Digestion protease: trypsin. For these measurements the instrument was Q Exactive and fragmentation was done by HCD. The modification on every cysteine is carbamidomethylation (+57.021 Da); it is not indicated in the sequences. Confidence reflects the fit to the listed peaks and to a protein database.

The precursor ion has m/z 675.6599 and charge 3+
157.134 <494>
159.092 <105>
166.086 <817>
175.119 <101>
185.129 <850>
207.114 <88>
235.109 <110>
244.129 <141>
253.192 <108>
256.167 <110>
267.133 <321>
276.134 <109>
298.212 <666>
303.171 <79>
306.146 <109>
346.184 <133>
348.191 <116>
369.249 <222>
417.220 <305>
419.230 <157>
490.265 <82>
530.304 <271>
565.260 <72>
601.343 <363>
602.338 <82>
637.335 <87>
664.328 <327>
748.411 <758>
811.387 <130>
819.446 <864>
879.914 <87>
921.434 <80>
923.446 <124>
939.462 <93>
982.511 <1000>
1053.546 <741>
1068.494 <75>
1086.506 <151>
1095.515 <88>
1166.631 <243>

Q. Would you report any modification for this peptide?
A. No, none.

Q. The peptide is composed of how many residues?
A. Its length is 16 residues.

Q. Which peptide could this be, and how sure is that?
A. KDFSSVFQYLREEETF (99%)

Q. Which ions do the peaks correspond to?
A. y(1) = 166.09; b(2) = 244.13; y(2) = 267.13; b(5) = 565.26; b(6) = 664.33; b(7) = 811.39; b(14)^2 = 879.91; b(8)-H2O = 921.43; y(7) = 923.45; b(8) = 939.46; y(8)-H2O = 1068.49; y(8) = 1086.51
Looks chimeric with: ALLAYAFALAGNR, 2+, precursor 675.88. Ions: y(1) = 175.12; b(2) = 185.13; b(3) = 298.21; y(3) = 346.18; b(4) = 369.25; y(4) = 417.22; y(5) = 530.30; y(6) = 601.34; y(7) = 748.41; y(8) = 819.45; y(9) = 982.51; y(10) = 1053.55; y(11) = 1166.63